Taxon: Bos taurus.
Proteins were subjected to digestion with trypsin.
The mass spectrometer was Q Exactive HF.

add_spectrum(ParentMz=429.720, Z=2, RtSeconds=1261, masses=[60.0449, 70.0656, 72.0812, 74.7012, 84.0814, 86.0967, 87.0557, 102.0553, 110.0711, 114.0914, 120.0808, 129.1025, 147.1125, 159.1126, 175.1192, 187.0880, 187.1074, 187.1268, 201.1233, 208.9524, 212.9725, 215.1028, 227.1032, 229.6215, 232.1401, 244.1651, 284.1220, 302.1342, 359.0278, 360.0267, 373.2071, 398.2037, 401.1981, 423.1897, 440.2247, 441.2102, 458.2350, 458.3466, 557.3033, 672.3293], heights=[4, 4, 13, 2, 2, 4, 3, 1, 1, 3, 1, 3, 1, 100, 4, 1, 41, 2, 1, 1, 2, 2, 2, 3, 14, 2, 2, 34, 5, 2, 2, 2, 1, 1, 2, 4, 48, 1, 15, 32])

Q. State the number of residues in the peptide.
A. It contains 8 residues.

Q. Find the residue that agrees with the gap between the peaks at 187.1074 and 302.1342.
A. The distance between the peaks is 115.0268, which fits the residue mass of aspartate (D), 115.0269.

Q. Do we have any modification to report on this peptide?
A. No reportable modification.

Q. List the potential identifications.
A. SVDVPEGR
Est. probability: 99%

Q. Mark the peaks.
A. 175.12 -> y_1 +R, 232.14 -> y_2 +G, 458.24 -> y_4 +PE, 229.62 -> y_4²⁺, 557.30 -> y_5 +V, 672.33 -> y_6 +D, 187.11 -> b_2 +SV, 302.13 -> b_3 +D, 401.20 -> b_4 +V, 440.22 -> y_4-H2O, 441.21 -> y_4-NH3, 284.12 -> b_3-H2O, 60.04 -> a_1, 159.11 -> a_2, 373.21 -> a_4, 215.10 -> VD internal, 227.10 -> PE internal, 70.07 -> Imm-P, 72.08 -> Imm-V, 102.06 -> Imm-E